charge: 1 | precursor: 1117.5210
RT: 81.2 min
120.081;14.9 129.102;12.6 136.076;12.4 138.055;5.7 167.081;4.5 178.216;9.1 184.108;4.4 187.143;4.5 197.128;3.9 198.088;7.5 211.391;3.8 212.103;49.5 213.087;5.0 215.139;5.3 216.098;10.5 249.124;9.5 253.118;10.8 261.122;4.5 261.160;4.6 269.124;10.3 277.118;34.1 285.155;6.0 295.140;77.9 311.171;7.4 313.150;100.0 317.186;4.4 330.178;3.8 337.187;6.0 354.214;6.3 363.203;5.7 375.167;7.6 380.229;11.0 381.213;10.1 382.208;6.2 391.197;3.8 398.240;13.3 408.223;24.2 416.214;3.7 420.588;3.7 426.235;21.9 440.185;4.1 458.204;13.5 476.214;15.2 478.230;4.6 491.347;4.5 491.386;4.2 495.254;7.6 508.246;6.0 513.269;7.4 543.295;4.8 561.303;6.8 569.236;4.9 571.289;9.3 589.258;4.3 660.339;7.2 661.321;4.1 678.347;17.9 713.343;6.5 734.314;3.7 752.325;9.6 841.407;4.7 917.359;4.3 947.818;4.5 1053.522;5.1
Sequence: FEYPNTISF 0.95
Mods: none | Chemical formula: C54H72N10O16 | Calculated monoisotopic mass: 1116.5128 Da | Precursor error: +0.8 ppm | Cleavages seen: 4 of 8 | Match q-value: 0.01 | From protein: Beta-2-glycoprotein 1 (APOH, P02749) | Position in protein: 100-108 | Organism: Homo sapiens | Neutral mass: 1116.514 Da
Peaks accounted for: {"b2": 277.118, "y6": 678.347, "imm. F": 120.081, "imm. Y": 136.076, "y2": 253.118, "b6": 752.325, "a2": 249.124, "y6-H2O": 660.339, "y7": 841.407, "b3": 440.185, "y6-NH3": 661.321, "b6-H2O": 734.314}

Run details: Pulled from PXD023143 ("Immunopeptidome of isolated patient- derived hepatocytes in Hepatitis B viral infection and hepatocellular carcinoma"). Sample from Homo sapiens. Sample details: extract: HLA-I bound peptides (immunoprecipitation). Enzyme field: none; sample not digested. The fragmentation method was HCD, and the measurements were made on Orbitrap Fusion Lumos.